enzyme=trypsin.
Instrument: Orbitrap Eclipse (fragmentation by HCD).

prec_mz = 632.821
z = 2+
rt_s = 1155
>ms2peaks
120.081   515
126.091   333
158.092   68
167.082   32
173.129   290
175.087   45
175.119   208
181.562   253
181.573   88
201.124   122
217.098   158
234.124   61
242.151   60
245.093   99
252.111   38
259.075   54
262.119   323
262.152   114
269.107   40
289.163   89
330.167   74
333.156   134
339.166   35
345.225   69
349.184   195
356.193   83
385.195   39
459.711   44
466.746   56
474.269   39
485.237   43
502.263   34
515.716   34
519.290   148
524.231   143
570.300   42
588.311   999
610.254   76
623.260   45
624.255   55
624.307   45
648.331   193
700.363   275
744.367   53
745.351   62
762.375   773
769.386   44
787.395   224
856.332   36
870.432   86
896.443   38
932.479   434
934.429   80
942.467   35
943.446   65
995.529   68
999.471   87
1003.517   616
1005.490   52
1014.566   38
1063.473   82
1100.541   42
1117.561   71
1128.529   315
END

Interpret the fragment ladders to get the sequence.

In neutral form, the 2+ precursor at m/z 632.821 has a mass of 1263.627 Da.

We read the y series from the C-terminus, starting from water plus a proton (19.018):
y1 175.119: +156.101 = R
y2 262.152: +87.033 = S
y3 349.184: +87.032 = S
y? 519.290: +170.106 = maybe A + V, or G + L/I; order not shown
y? 648.331: +129.041 = E
y? 762.375: +114.044 = N
y? 932.479: +170.104 = maybe A + V, or G + L/I; order not shown
y? 1003.517: +71.038 = A
y? 1117.561: +114.044 = N
What remains between the final y ion and the whole peptide (MH+)? 147.07 = F

b ions: N-terminus first, starting mass one proton (1.007):
b2 262.119: +261.112 = maybe F + N; order not shown
b3 333.156: +71.037 = A

That gives FNA{170.104}NE{170.106}SSR; these steps do not settle the rest.

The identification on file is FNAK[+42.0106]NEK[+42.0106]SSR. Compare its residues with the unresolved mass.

170.104: K[+42.0106], 170.106 by calculation
170.106: K[+42.0106], 170.106 by calculation
Total: 1263.621 Da calculated, 1263.627 Da from the precursor.

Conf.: 0.90
Fragment annotation: 762.375 y6 | 1003.517 y8 | 120.081 immonium F | 932.479 y7 | 126.091 immonium K(ac)-NH3 | 262.119 b2 | 175.119 y1 | 349.184 y3 | 648.331 y5 | 519.290 y4 | 333.156 b3 | 262.152 y2 | 245.093 b2-NH3 | 356.193 internal NAK[+42.0106] | 1117.561 y9 | 158.092 y1-NH3 | 745.351 y6-NH3 | 234.124 a2 | 242.151 internal AK[+42.0106] | 466.746 y7^2 | 744.367 y6-H2O | 624.307 p-NH3^2 | 485.237 internal AK[+42.0106]NE | 1100.541 y9-NH3 | 502.263 y8^2